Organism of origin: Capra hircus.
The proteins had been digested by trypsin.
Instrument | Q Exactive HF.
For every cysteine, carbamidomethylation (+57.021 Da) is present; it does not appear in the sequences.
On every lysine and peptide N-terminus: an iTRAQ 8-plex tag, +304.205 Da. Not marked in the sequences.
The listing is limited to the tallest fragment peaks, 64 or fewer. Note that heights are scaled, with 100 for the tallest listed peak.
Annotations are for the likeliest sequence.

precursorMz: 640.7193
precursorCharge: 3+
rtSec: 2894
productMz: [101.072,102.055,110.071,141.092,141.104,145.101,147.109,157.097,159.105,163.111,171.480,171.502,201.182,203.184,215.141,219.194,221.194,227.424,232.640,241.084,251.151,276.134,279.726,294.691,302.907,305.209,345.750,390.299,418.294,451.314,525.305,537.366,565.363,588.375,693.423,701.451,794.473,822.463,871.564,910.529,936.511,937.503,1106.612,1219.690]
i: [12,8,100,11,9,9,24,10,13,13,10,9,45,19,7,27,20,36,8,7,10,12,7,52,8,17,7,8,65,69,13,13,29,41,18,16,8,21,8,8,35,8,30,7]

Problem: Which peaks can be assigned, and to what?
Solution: 451.314 [y1 +K] | 588.375 [y2 +H] | 294.691 [y2++] | 701.451 [y3 +L] | 871.564 [y5 +GL] | 418.294 [b1 +L] | 565.363 [b2 +F] | 693.423 [b3 +Q] | 822.463 [b4 +E] | 936.511 [b5 +N] | 1106.612 [b7 +LG] | 1219.690 [b8 +L] | 390.299 [a1] | 537.366 [a2] | 794.473 [a4] | 251.151 [int(LH)] | 276.134 [int(FQ)] | 101.072 [imm(Q)] | 102.055 [imm(E)] | 110.071 [imm(H)] | 305.209 [tag ion]

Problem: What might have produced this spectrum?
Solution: LFQENLGLLHK
Reliability: very high

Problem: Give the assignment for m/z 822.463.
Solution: Identity of m/z 822.463: b4 - the first 4 residues (LFQE), charge 1+.

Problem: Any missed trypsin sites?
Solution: No.